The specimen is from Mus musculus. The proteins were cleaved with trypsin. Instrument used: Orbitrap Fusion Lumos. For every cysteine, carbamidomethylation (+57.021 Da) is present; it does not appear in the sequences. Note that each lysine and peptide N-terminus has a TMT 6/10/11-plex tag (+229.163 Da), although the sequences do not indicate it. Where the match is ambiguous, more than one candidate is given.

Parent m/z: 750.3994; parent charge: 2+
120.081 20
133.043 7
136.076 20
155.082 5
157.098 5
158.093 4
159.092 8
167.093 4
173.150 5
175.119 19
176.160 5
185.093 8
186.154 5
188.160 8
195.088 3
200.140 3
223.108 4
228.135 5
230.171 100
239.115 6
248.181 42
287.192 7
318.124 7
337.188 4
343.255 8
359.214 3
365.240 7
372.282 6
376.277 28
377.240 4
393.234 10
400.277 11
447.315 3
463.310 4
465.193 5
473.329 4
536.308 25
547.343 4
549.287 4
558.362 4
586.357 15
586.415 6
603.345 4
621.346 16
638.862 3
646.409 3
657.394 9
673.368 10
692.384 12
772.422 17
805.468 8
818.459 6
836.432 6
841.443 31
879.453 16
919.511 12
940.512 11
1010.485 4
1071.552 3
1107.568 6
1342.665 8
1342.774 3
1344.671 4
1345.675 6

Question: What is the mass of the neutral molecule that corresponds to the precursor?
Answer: With 1.00728 as the proton mass, (m/z − 1.00728) × 2 = 1498.784 Da.

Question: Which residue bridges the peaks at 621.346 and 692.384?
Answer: Gap of 71.038 observed, consistent with residue mass 71.037 for alanine (A).

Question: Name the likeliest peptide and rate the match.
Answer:
  YLDALNVFCR, probability 99%

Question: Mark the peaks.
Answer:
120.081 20 imm. F
133.043 7 imm. C(cam)
136.076 20 imm. Y
155.082 5 unknown
157.098 5 unknown
158.093 4 y(1)-NH3
159.092 8 unknown
167.093 4 unknown
173.150 5 unknown
175.119 19 y(1)
176.160 5 unknown
185.093 8 unknown
186.154 5 unknown
188.160 8 unknown
195.088 3 unknown
200.140 3 unknown
223.108 4 unknown
228.135 5 unknown
230.171 100 intact tag
239.115 6 unknown
248.181 42 unknown
287.192 7 unknown
318.124 7 y(2)-NH3
337.188 4 unknown
343.255 8 unknown
359.214 3 unknown
365.240 7 a(1)
372.282 6 unknown
376.277 28 unknown
377.240 4 unknown
393.234 10 b(1)
400.277 11 unknown
447.315 3 unknown
463.310 4 unknown
465.193 5 y(3)-NH3
473.329 4 unknown
536.308 25 unknown
547.343 4 unknown
549.287 4 unknown
558.362 4 unknown
586.357 15 unknown
586.415 6 unknown
603.345 4 unknown
621.346 16 b(3)
638.862 3 unknown
646.409 3 unknown
657.394 9 unknown
673.368 10 unknown
692.384 12 b(4)
772.422 17 unknown
805.468 8 b(5)
818.459 6 unknown
836.432 6 unknown
841.443 31 unknown
879.453 16 y(7)
919.511 12 b(6)
940.512 11 unknown
1010.485 4 unknown
1071.552 3 unknown
1107.568 6 y(9)
1342.665 8 unknown
1342.774 3 unknown
1344.671 4 unknown
1345.675 6 unknown

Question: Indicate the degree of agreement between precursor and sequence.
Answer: +2.5 ppm, based on a calculated m/z of 750.3975.

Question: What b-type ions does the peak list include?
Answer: b1, b3, b4, b5 and b6.

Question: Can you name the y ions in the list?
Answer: y1, y7 and y9.

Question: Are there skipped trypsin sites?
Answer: No missed sites.